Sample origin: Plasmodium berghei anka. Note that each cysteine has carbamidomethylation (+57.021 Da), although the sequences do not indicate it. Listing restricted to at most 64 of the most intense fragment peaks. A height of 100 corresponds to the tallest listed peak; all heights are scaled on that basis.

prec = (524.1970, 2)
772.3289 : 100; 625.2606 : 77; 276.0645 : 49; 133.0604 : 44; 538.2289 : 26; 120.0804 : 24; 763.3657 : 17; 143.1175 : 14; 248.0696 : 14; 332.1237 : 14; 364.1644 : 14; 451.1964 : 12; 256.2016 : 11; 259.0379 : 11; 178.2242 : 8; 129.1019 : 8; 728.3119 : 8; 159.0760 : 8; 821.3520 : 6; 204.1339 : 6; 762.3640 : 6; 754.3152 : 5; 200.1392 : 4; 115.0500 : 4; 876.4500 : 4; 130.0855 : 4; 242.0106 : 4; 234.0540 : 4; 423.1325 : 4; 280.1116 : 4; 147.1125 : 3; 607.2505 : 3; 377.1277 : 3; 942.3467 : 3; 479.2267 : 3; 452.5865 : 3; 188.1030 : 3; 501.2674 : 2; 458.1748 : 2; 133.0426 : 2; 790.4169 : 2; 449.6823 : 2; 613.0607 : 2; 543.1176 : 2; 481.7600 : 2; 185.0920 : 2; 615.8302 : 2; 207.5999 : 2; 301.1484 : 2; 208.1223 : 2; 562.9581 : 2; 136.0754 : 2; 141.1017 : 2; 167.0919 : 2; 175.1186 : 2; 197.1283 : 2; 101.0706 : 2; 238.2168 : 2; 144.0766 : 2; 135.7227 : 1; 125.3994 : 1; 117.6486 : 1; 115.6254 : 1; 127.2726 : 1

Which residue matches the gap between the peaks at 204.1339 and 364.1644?
They sit 160.0305 apart, and that matches cysteine (C) with carbamidomethylation (residue mass 160.0306).

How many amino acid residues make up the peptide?
9 residues.

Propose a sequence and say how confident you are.
1) DCFSSSCGK (confidence 0.99)

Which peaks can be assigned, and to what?
y7+ = 772.3289; y6+ = 625.2606; b2+ = 276.0645; y5+ = 538.2289; imm. F = 120.0804; a2+ = 248.0696; y3+ = 364.1644; y4+ = 451.1964; y1-H2O+ = 129.1019; y2+ = 204.1339; y7-H2O+ = 754.3152; y1-NH3+ = 130.0855; b3+ = 423.1325; y1+ = 147.1125; y6-H2O+ = 607.2505; y8-NH3++ = 458.1748; imm. C(cam) = 133.0426

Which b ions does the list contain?
b2 and b3.